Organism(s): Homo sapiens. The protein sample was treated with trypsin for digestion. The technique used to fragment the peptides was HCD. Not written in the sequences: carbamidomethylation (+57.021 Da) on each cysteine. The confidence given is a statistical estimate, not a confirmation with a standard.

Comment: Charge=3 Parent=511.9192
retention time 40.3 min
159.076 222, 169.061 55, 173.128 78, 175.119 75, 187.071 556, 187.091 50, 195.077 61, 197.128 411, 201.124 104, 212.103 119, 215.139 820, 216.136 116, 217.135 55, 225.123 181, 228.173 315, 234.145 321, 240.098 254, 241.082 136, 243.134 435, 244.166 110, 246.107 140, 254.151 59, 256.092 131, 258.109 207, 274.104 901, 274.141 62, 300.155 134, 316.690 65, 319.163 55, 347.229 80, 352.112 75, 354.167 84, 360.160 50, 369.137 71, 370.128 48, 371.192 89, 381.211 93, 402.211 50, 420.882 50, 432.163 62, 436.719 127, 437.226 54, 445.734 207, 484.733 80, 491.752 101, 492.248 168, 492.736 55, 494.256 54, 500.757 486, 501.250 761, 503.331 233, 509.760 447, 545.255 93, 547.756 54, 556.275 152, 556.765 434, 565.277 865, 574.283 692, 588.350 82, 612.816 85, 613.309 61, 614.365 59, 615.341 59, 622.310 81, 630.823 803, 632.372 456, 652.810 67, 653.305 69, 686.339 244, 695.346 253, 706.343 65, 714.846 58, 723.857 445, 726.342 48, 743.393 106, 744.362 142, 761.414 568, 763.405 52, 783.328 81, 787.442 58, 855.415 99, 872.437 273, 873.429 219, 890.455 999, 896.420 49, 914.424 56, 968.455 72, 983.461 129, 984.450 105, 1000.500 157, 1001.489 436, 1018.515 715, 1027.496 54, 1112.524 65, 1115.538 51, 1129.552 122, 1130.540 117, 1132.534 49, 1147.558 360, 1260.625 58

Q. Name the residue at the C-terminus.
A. That is lysine (K).

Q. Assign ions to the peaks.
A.
ion	m/z
y2 +SK	234.145
y3 +L	347.229
y4 +R	503.331
y5 +E	632.372
y5++	316.690
y6 +E	761.414
y6++	381.211
y7 +E	890.455
y7++	445.734
y8 +Q	1018.515
y8++	509.760
y9 +E	1147.558
y9++	574.283
y10++ +L	630.823
y10+++	420.882
y11++ +E	695.346
y12++ +G	723.857
b3 +SGE	274.104
y2-H2O	216.136
y5-H2O	614.365
y5-NH3	615.341
y7-NH3	873.429
y8-H2O	1000.500
y8-NH3	1001.489
y8-H2O++	500.757
y8-NH3++	501.250
y9-H2O	1129.552
y9-NH3	1130.540
y9-H2O++	565.277
y10-NH3++	622.310
y11-H2O++	686.339
y12-H2O++	714.846
b3-H2O	256.092
a3	246.107
int GE-CO	159.076
int GE-H2O	169.061
int LS-CO	173.128
int GE	187.071
int LS	201.124
int EL-CO	215.139
int EL-H2O	225.123
int EQ-H2O	240.098
int EL	243.134
int EQ	258.109
int GEL	300.155
int LEQ	371.192

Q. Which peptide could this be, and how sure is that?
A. SGELEQEEERLSK (99%)